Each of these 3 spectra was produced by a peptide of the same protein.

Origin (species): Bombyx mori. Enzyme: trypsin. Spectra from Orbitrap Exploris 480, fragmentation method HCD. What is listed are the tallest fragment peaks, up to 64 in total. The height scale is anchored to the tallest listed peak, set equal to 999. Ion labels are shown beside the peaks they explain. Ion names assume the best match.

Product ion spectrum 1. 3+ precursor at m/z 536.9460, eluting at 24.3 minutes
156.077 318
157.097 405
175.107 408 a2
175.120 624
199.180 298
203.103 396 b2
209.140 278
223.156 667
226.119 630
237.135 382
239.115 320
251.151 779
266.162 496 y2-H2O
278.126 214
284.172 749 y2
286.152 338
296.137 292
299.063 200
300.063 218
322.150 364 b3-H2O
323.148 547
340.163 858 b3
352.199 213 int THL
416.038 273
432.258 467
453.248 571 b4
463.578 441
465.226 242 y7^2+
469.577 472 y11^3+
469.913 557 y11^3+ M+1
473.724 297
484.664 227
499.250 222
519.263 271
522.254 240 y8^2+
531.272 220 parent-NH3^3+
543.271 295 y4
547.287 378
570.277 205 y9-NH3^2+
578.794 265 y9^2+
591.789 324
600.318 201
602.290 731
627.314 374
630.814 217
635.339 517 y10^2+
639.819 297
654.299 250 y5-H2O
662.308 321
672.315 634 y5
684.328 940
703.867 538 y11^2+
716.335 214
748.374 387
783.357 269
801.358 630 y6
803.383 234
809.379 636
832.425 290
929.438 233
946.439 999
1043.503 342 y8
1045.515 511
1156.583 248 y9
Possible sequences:
1. TTHLINKEEC[Carbamidomethyl]VHK	high, 99%

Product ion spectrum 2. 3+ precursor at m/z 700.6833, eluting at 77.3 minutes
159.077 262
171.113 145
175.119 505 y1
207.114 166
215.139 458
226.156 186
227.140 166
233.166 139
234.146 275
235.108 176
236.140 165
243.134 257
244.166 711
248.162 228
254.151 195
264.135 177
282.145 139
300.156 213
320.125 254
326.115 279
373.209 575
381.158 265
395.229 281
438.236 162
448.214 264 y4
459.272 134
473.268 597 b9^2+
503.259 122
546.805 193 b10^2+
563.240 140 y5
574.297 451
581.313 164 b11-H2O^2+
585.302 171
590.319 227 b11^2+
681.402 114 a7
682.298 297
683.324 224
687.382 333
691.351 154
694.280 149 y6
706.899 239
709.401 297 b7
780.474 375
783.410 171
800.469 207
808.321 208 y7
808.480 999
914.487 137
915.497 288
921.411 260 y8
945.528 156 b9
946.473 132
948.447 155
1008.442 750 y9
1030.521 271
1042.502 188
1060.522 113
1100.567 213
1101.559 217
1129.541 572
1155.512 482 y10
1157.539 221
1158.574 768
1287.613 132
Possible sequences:
1. IDRPAGVVHFSLNMDASDR	high, 99%
Probably mixed in: LEGADDLIAQAER [z=2] - b2 243.134, b3 300.156, y4 503.259, y5 574.297, y6 687.382, y7 800.469, y9 1030.521, y10 1101.559, y11 1158.574, y12 1287.613

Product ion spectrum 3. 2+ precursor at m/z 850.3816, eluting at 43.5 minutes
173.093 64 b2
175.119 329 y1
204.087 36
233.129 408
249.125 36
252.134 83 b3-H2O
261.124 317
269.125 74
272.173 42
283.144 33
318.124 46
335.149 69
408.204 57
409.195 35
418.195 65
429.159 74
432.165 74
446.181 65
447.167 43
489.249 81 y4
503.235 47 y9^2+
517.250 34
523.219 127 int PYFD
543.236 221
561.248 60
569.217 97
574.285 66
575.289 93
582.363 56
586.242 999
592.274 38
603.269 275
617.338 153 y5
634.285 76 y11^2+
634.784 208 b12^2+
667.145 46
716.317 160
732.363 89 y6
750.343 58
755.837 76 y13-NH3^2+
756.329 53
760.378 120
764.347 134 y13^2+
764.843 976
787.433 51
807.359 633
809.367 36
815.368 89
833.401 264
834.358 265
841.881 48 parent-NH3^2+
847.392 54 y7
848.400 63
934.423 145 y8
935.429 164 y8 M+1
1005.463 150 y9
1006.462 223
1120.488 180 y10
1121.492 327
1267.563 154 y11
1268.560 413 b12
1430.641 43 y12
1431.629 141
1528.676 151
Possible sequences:
1. ATPYFDASDDKGQER	high, 99%

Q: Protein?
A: Proteasome 26S non-ATPase subunit 12 (692900, Q2F5W8).

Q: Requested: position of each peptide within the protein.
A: ATPYFDASDDKGQER (325-339), IDRPAGVVHFSLNMDASDR (395-413), TTHLINKEECVHK (431-443).

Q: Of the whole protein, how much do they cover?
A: 47 of 450 residues covered (10%).